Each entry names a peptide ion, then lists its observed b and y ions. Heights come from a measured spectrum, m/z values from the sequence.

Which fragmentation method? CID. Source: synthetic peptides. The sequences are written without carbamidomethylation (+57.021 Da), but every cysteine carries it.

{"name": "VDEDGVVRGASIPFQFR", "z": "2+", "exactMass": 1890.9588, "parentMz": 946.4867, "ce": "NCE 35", "m_z": [589.825, 694.367, 717.404, 774.918, 807.451, 839.439, 870.432, 894.483, 965.520, 1022.542, 1085.522, 1198.606], "intensity": [1.0, 8.0, 100.0, 6.0, 2.0, 82.0, 2.0, 2.0, 1.0, 8.0, 1.0, 6.0], "assignment": ["y10++", "y5", "y13++", "y14++", "y6", "y15++", "b8", "y7", "y8", "y9", "b11", "b12"]}

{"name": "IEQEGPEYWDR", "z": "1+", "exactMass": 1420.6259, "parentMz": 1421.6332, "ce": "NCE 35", "m_z": [476.225, 639.289, 768.331, 865.384, 922.405, 946.415, 1051.448, 1132.495, 1179.506, 1247.521, 1308.549], "intensity": [1.0, 26.0, 2.0, 8.0, 100.0, 4.0, 4.0, 3.0, 48.0, 13.0, 2.0], "assignment": ["y3", "y4", "y5", "y6", "y7", "b8", "y8", "b9", "y9", "b10", "y10"]}

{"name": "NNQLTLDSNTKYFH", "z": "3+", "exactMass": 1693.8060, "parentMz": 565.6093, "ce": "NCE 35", "m_z": [229.093, 357.152, 405.201, 448.717, 466.208, 470.236, 506.230, 594.303, 613.296, 669.838, 695.351, 733.867, 790.889, 799.394, 896.426], "intensity": [7.0, 9.0, 2.0, 21.0, 2.0, 8.0, 21.0, 1.0, 83.0, 100.0, 1.0, 31.0, 5.0, 2.0, 1.0], "assignment": ["b2", "b3", "y6++", "y7++", "y3", "b4", "y8++", "y4", "y10++", "y11++", "y5", "y12++", "y13++", "b7", "y7"]}

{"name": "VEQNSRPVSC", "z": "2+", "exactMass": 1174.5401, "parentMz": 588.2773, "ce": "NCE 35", "m_z": [179.048, 229.118, 266.081, 357.177, 462.202, 471.220, 474.222, 499.257, 538.743, 558.252, 618.303, 705.335, 714.353, 819.378, 910.474, 947.436, 997.506], "intensity": [12.0, 10.0, 50.0, 18.0, 84.0, 12.0, 49.0, 7.0, 5.0, 10.0, 20.0, 14.0, 100.0, 28.0, 55.0, 24.0, 21.0], "assignment": ["y1", "b2", "y2", "b3", "y4", "b4", "y8++", "b9++", "y9++", "b5", "y5", "y6", "b6", "y7", "b8", "y8", "b9"]}

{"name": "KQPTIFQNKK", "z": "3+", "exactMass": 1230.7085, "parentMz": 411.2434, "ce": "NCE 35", "m_z": [147.113, 228.134, 257.161, 259.158, 275.208, 284.676, 332.692, 354.214, 358.211, 389.251, 422.240, 439.758, 455.261, 479.261, 488.285, 517.309, 543.309, 552.314, 568.345, 664.378, 715.414, 777.462, 878.509], "intensity": [6.0, 2.0, 5.0, 47.0, 3.0, 2.0, 48.0, 4.0, 6.0, 24.0, 1.0, 5.0, 16.0, 13.0, 100.0, 29.0, 99.0, 36.0, 29.0, 30.0, 12.0, 3.0, 2.0], "assignment": ["y1", "b4++", "b2", "y4++", "y2", "b5++", "y5++", "b3", "b6++", "y3", "b7++", "y7++", "b4", "b8++", "y8++", "y4", "b9++", "y9++", "b5", "y5", "b6", "y6", "y7"]}

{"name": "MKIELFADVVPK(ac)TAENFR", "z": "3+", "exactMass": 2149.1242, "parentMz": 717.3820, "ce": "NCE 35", "m_z": [260.143, 322.187, 436.230, 474.747, 502.269, 524.281, 552.296, 565.273, 573.815, 615.353, 636.310, 659.344, 694.862, 707.394, 737.358, 757.918, 762.422, 768.396, 793.437, 833.459, 857.958, 907.463, 914.979, 946.002, 948.486, 988.514, 1004.516, 1047.554, 1103.584, 1146.623], "intensity": [1.0, 1.0, 2.0, 1.0, 100.0, 8.0, 6.0, 4.0, 22.0, 2.0, 5.0, 2.0, 3.0, 5.0, 8.0, 4.0, 2.0, 1.0, 2.0, 3.0, 2.0, 2.0, 3.0, 3.0, 2.0, 3.0, 56.0, 13.0, 2.0, 50.0], "assignment": ["b2", "y2", "y3", "b8++", "b4", "b9++", "y9++", "y4", "b10++", "b5", "y5", "y11++", "y12++", "b12++", "y6", "b13++", "b6", "y13++", "b14++", "b7", "b15++", "y7", "b16++", "y16++", "b8", "b17++", "y8", "b9", "y9", "b10"]}

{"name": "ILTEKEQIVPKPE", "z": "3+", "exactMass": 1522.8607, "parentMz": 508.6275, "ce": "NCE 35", "m_z": [227.175, 235.634, 245.113, 285.168, 328.223, 405.740, 421.735, 457.266, 470.261, 478.277, 527.811, 534.308, 569.329, 576.337, 585.361, 598.830, 640.385, 649.354, 682.413, 688.911, 705.896, 714.403, 842.462, 955.546], "intensity": [13.0, 2.0, 3.0, 2.0, 2.0, 1.0, 6.0, 2.0, 42.0, 6.0, 13.0, 3.0, 8.0, 3.0, 1.0, 5.0, 5.0, 100.0, 2.0, 8.0, 10.0, 1.0, 2.0, 3.0], "assignment": ["b2", "y4++", "y2", "y5++", "b3", "y7++", "b7++", "b4", "y4", "b8++", "b9++", "y9++", "y5", "b10++", "b5", "y10++", "b11++", "y11++", "y6", "b12++", "y12++", "b6", "b7", "b8"]}

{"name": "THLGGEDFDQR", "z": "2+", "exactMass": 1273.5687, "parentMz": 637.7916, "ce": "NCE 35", "m_z": [239.114, 298.145, 303.178, 340.654, 352.198, 355.659, 409.219, 418.204, 429.193, 433.686, 462.196, 466.241, 486.707, 565.273, 587.268, 595.283, 680.300, 710.310, 809.342, 857.379, 866.364, 923.385, 972.406, 1036.469, 1100.464], "intensity": [36.0, 5.0, 57.0, 8.0, 38.0, 2.0, 7.0, 3.0, 1.0, 1.0, 1.0, 7.0, 9.0, 21.0, 23.0, 11.0, 8.0, 18.0, 7.0, 3.0, 18.0, 92.0, 73.0, 100.0, 4.0], "assignment": ["b2", "b6++", "y2", "y5++", "b3", "b7++", "b4", "y3", "b8++", "y7++", "y8++", "b5", "b9++", "y4", "y10++", "b6", "y5", "b7", "y6", "b8", "y7", "y8", "b9", "y9", "b10"]}

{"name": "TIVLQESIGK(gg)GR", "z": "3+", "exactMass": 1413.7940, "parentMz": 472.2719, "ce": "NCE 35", "m_z": [215.139, 232.140, 314.207, 322.696, 494.762, 531.300, 551.304, 592.338, 600.838, 644.384], "intensity": [9.0, 1.0, 2.0, 1.0, 3.0, 5.0, 12.0, 2.0, 100.0, 1.0], "assignment": ["b2", "y2", "b3", "y5++", "y8++", "y4", "y9++", "b10++", "y10++", "y5"]}

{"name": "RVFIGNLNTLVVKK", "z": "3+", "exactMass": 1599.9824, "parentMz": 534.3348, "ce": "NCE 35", "m_z": [256.177, 258.668, 275.208, 287.179, 293.718, 344.200, 374.276, 401.263, 403.245, 457.805, 473.345, 508.288, 514.827, 516.329, 543.338, 564.830, 573.351, 586.429, 599.880, 614.364, 663.898, 673.414, 687.476, 722.948, 727.946, 800.478, 801.519, 914.521, 1015.568, 1128.652, 1227.721, 1326.789], "intensity": [2.0, 2.0, 7.0, 3.0, 2.0, 9.0, 11.0, 19.0, 11.0, 10.0, 26.0, 26.0, 25.0, 79.0, 3.0, 4.0, 19.0, 24.0, 5.0, 10.0, 4.0, 4.0, 100.0, 4.0, 9.0, 21.0, 47.0, 10.0, 4.0, 2.0, 2.0, 2.0], "assignment": ["b2", "b4++", "y2", "b5++", "y5++", "b6++", "y3", "y7++", "b3", "y8++", "y4", "b9++", "y9++", "b4", "y10++", "b10++", "b5", "y5", "y11++", "b11++", "b12++", "y12++", "y6", "y13++", "b13++", "b7", "y7", "b8", "b9", "b10", "b11", "b12"]}

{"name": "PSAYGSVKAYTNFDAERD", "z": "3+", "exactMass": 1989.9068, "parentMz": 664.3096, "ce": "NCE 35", "m_z": [256.129, 290.146, 376.664, 395.708, 419.193, 431.227, 433.686, 476.214, 484.209, 490.226, 512.759, 563.246, 565.741, 601.260, 605.253, 620.304, 693.838, 714.841, 751.352, 752.321, 758.357, 786.868, 790.409, 851.391, 861.446, 866.364, 868.400, 903.918, 929.442, 947.434, 967.412, 1024.510, 1125.557, 1130.475, 1201.512, 1329.607], "intensity": [8.0, 4.0, 1.0, 3.0, 10.0, 5.0, 1.0, 3.0, 3.0, 23.0, 3.0, 5.0, 6.0, 4.0, 36.0, 58.0, 6.0, 6.0, 13.0, 36.0, 15.0, 73.0, 10.0, 6.0, 6.0, 16.0, 70.0, 100.0, 17.0, 74.0, 15.0, 4.0, 2.0, 10.0, 9.0, 1.0], "assignment": ["b3", "y2", "y6++", "b8++", "b4", "b9++", "y7++", "b5", "y8++", "y4", "b10++", "b6", "y9++", "y10++", "y5", "b12++", "b13++", "y12++", "b14++", "y6", "y13++", "y14++", "b8", "b16++", "b9", "y7", "y15++", "y16++", "b17++", "y17++", "y8", "b10", "b11", "y9", "y10", "y11"]}

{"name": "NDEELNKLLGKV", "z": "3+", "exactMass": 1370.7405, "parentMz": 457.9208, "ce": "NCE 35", "m_z": [208.647, 230.077, 246.181, 265.189, 303.203, 329.237, 359.120, 386.258, 416.287, 422.196, 442.800, 478.738, 488.162, 507.321, 529.371, 535.280, 563.791, 571.843, 601.246, 627.838, 629.356, 715.289, 843.384, 956.468], "intensity": [5.9, 20.0, 1.2, 11.8, 36.5, 8.2, 16.5, 18.8, 72.9, 16.5, 20.0, 12.9, 3.5, 40.0, 21.2, 5.9, 8.2, 100.0, 5.9, 7.1, 45.9, 4.7, 7.1, 2.4], "assignment": ["y4++", "b2", "y2", "y5++", "y3", "y6++", "b3", "y7++", "y4", "b7++", "y8++", "b8++", "b4", "y9++", "y5", "b9++", "b10++", "y10++", "b5", "b11++", "y11++", "b6", "b7", "b8"]}

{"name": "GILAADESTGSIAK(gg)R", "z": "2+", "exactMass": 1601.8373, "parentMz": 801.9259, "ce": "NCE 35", "m_z": [284.197, 355.234, 417.257, 423.743, 426.271, 467.259, 488.294, 531.781, 541.298, 589.294, 601.378, 624.813, 660.331, 670.341, 688.410, 714.870, 716.873, 745.432, 757.373, 773.415, 846.479, 858.420, 915.442, 933.511, 1002.474, 1062.554, 1115.558, 1177.581, 1186.595, 1248.618, 1319.655, 1428.733], "intensity": [10.0, 9.0, 31.0, 5.0, 15.0, 10.0, 69.0, 8.0, 19.0, 11.0, 26.0, 26.0, 41.0, 30.0, 40.0, 9.0, 60.0, 100.0, 34.0, 57.0, 50.0, 12.0, 16.0, 55.0, 11.0, 39.0, 10.0, 36.0, 10.0, 32.0, 12.0, 12.0], "assignment": ["b3", "b4", "y2", "y7++", "b5", "y8++", "y3", "y9++", "b6", "y10++", "y4", "y11++", "y12++", "b7", "y5", "b14++", "y13++", "y6", "b8", "y14++", "y7", "b9", "b10", "y8", "b11", "y9", "b12", "y10", "b13", "y11", "y12", "b14"]}

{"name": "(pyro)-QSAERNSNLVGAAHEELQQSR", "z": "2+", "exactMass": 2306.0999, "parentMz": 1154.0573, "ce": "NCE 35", "m_z": [390.210, 399.151, 518.268, 555.252, 613.300, 631.352, 641.313, 669.295, 709.842, 756.327, 760.395, 774.363, 776.397, 819.913, 838.885, 870.370, 876.935, 889.437, 895.427, 954.985, 959.456, 983.454, 1019.507, 1023.485, 1026.496, 1055.025, 1067.001, 1082.522, 1097.533, 1098.541, 1139.544, 1168.571, 1210.581, 1225.592, 1281.618, 1324.660, 1418.677, 1437.745, 1547.720, 1551.787, 1638.819, 1676.762, 1752.862, 1789.846, 1917.905], "intensity": [2.0, 2.0, 4.0, 8.0, 2.0, 35.0, 3.0, 8.0, 4.0, 4.0, 37.0, 9.0, 1.0, 3.0, 14.0, 15.0, 3.0, 14.0, 9.0, 100.0, 13.0, 12.0, 5.0, 9.0, 27.0, 21.0, 7.0, 27.0, 23.0, 15.0, 12.0, 9.0, 14.0, 46.0, 24.0, 20.0, 20.0, 12.0, 24.0, 6.0, 9.0, 20.0, 7.0, 5.0, 3.0], "assignment": ["y3", "b4", "y4", "b5", "y11++", "y5", "b13++", "b6", "b14++", "b7", "y6", "b15++", "y14++", "y15++", "b16++", "b8", "y16++", "y7", "b17++", "y17++", "b18++", "b9", "y18++", "b19++", "y8", "y19++", "b20++", "b10", "y9", "y20++", "b11", "y10", "b12", "y11", "b13", "y12", "b14", "y13", "b15", "y14", "y15", "b16", "y16", "b17", "b18"]}